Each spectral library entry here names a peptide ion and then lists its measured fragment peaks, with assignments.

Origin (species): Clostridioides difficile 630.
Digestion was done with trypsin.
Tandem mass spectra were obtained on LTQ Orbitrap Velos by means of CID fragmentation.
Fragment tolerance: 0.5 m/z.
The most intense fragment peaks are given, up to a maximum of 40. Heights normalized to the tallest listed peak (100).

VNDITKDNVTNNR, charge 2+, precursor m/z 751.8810
- 329.09	7% (b3)
- 504.27	8% (y4)
- 507.30	5%
- 531.28	5% (y9++)
- 558.25	4%
- 587.52	4%
- 594.27	6%
- 595.22	16%
- 596.24	5%
- 603.25	5% (y5)
- 604.27	4%
- 621.13	8%
- 622.30	21%
- 623.27	6%
- 645.29	4% (y11++)
- 686.30	4%
- 687.29	20%
- 688.26	7%
- 702.28	5%
- 707.43	8%
- 708.45	6%
- 715.40	6%
- 716.36	5%
- 717.36	14% (y6)
- 718.42	6% (y6 iso1)
- 719.43	7%
- 720.55	6%
- 729.56	6%
- 733.39	100%
- 734.39	77%
- 735.49	7%
- 742.21	8%
- 743.08	20% (precursor-H2O++)
- 743.88	5%
- 832.40	16% (y7)
- 833.38	5% (y7 iso1)
- 960.52	9% (y8)
- 961.46	4% (y8 iso1)
- 1061.57	17% (y9)
- 1062.54	8% (y9 iso1)
Match probability: 99%